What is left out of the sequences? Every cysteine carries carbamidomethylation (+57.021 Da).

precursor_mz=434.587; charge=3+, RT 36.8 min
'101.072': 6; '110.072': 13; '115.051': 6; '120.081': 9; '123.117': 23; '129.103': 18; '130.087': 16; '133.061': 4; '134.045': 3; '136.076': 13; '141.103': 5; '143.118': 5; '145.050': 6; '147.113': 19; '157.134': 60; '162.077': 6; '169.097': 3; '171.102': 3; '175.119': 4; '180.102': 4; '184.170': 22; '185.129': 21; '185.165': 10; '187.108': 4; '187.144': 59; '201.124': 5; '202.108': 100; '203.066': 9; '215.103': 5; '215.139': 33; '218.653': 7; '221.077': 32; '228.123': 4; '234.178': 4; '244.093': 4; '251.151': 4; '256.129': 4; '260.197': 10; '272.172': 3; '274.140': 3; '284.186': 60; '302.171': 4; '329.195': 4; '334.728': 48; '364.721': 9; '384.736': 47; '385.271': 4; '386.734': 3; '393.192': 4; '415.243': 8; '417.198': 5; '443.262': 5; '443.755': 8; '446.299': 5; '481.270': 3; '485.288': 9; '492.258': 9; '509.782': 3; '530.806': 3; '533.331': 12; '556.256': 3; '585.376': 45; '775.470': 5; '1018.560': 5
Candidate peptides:
1. ALVDQK[+114.0429]SSVIK (firm)
Chemical formula: C56H100N16O19 | Explained intensity: 26% | Protein match: MAP kinase-activating death domain protein (MADD, Q8WXG6)
Fragment assignments: 101.072 is imm. Q | 129.103 is y1-H2O | 130.087 is y1-NH3 | 147.113 is y1 | 157.134 is a2 | 185.129 is b2 | 215.139 is y4-NH3^2+ | 256.129 is int(SSV-H2O) | 260.197 is y2 | 274.140 is int(SSV) | 443.262 is y7-H2O^2+ | 443.755 is y7-NH3^2+ | 446.299 is y4 | 509.782 is y8^2+ | 533.331 is y5 | 775.470 is y6 | 1018.560 is y8

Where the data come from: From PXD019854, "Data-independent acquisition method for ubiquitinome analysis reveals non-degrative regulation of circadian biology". The sample material stems from Homo sapiens. Proteins were digested with trypsin. Acquired on Q Exactive with HCD.